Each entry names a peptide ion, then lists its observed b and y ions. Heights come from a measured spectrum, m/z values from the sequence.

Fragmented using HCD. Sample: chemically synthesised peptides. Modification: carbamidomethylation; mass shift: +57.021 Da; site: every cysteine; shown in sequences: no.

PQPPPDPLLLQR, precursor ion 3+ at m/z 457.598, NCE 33
175.119	407	y1
226.119	236	b2
303.178	129	y2
323.171	118	b3
370.245	131	y6 2+
416.262	464	y3
420.224	311	b4
517.277	27	b5
529.346	999	y4
573.338	27	y10 2+
632.304	327	b6
642.430	308	y5
729.357	45	b7
739.482	361	y6
854.509	44	y7
951.562	28	y8

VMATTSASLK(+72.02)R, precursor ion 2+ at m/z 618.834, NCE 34
175.119	622	y1
231.116	454	b2
302.153	136	b3
488.319	60	y3
504.249	38	b5
575.351	230	y4
591.281	75	b6
646.388	208	y5
733.420	566	y6
834.468	487	y7
935.516	507	y8
1006.553	999	y9
1137.593	101	y10

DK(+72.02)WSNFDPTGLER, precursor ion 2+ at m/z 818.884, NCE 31
175.119	219	y1
304.162	147	y2
316.150	999	b2
394.201	32	y7 2+
417.246	54	y3
474.267	125	y4
502.230	194	b3
589.262	53	b4
667.307	81	b11 2+
672.367	750	y6
761.370	108	y12 2+
787.394	290	y7
850.373	58	b6
934.463	182	y8
1048.506	317	y9
1135.538	438	y10
1321.617	190	y11

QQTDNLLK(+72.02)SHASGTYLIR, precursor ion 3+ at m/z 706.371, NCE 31
175.119	999	y1
201.147	10	y3 2+
257.124	135	b2
288.203	151	y2
358.172	76	b3
401.287	8	y3
405.229	13	y7 2+
509.277	86	y9 2+
552.793	148	y10 2+
564.350	26	y4
587.242	19	b5
652.852	232	y11 2+
654.831	20	b11 2+
665.398	50	y5
709.394	116	y12 2+
722.420	84	y6
765.936	151	y13 2+
809.452	190	y7
813.410	5	b7
822.957	105	y14 2+
880.471	226	y15 2+
880.489	226	y8
930.994	87	y16 2+
1017.548	91	y9
1104.580	141	y10
1304.696	26	y11
1417.780	5	y12

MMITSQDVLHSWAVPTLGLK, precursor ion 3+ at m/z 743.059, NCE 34
147.113	153	y1
260.197	79	y2
263.088	713	b2
317.218	208	y3
376.172	55	b3
430.302	88	y4
477.220	24	b4
604.843	92	y11 2+
628.403	999	y6
727.471	140	y7
768.433	81	y14 2+
798.508	168	y8
875.978	106	y16 2+
926.502	252	y17 2+
983.044	140	y18 2+
984.588	161	y9
1071.620	392	y10
1208.679	286	y11
1321.763	138	y12
1420.831	32	y13
1535.858	33	y14

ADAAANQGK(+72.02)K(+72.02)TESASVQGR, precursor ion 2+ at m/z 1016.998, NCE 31
175.119	302	y1
187.071	50	b2
232.140	637	y2
258.108	674	b3
329.146	479	b4
360.199	829	y3
400.183	303	b5
459.267	278	y4
514.226	227	b6
546.299	585	y5
617.337	318	y6
642.284	306	b7
667.849	38	y11 2+
696.360	142	y12 2+
699.306	90	b8
704.369	703	y7
760.389	30	y13 2+
817.411	141	y14 2+
833.411	391	y8
837.402	32	b16 2+
852.929	39	y15 2+
888.448	14	y16 2+
899.422	125	b9
901.432	24	b17 2+
923.966	16	y17 2+
934.459	810	y9
981.480	11	y18 2+
1099.538	77	b10
1134.575	999	y10
1329.628	10	b12
1334.691	243	y11
1391.713	685	y12
1416.660	27	b13
1487.697	20	b14
1519.771	305	y13
1633.814	317	y14
1673.798	4	b16
1704.851	59	y15
1775.888	36	y16

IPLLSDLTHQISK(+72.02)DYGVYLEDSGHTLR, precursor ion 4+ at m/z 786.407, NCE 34
175.119	204	y1
211.144	659	b2
263.658	58	y4 2+
288.203	77	y2
324.228	310	b3
335.685	115	y6 2+
389.251	122	y3
393.199	38	y7 2+
437.312	56	b4
457.720	111	y8 2+
514.262	129	y9 2+
526.310	90	y4
559.814	110	b10 2+
583.331	187	y5
595.794	177	y10 2+
639.371	64	b6
645.328	73	y11 2+
670.363	668	y6
673.839	71	y12 2+
755.370	79	y13 2+
785.390	618	y7
817.443	264	b14 2+
853.503	51	b8
914.433	999	y8
927.486	143	b16 2+
1027.517	716	y9
1118.620	143	b10
1190.580	864	y10
1231.704	79	b11
1289.648	57	y11
1346.670	284	y12
1509.733	85	y13
1624.760	70	y14

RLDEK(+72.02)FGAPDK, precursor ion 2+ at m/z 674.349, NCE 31
147.113	525	y1
244.129	123	y5 2+
262.140	155	y2
270.192	25	b2
357.693	18	b5 2+
359.193	999	y3
385.219	210	b3
430.230	131	y4
431.227	62	b6 2+
459.738	68	b7 2+
482.243	42	y8 2+
487.251	118	y5
495.256	26	b8 2+
514.262	92	b4
596.298	34	y10 2+
601.296	12	b10 2+
634.320	73	y6
714.378	71	b5
834.436	68	y7
861.446	41	b6
918.468	194	b7
963.478	49	y8
989.505	862	b8
1078.505	19	y9
1191.589	16	y10
1201.585	241	b10

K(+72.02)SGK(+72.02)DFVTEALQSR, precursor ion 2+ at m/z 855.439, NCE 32
175.119	495	y1
262.151	480	y2
288.155	601	b2
345.177	379	b3
390.210	326	y3
402.714	10	y7 2+
503.294	210	y4
545.293	180	b4
574.331	529	y5
660.320	268	b5
660.838	62	b11 2+
703.373	347	y6
804.421	999	y7
807.388	49	b6
903.489	469	y8
906.457	84	b7
1050.558	731	y9
1165.585	774	y10
1320.668	46	b11
1365.701	61	y11
1422.722	320	y12
1509.754	240	y13

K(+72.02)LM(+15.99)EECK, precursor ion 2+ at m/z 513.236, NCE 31
147.113	999	y1
314.207	500	b2
360.168	73	b5 2+
461.243	148	b3
590.285	223	b4
719.328	111	b5
825.348	33	y6

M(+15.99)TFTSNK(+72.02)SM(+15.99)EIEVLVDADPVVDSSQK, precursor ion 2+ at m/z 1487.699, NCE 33
449.235	490	y4
663.331	680	y6
859.452	999	y8
1045.516	446	y10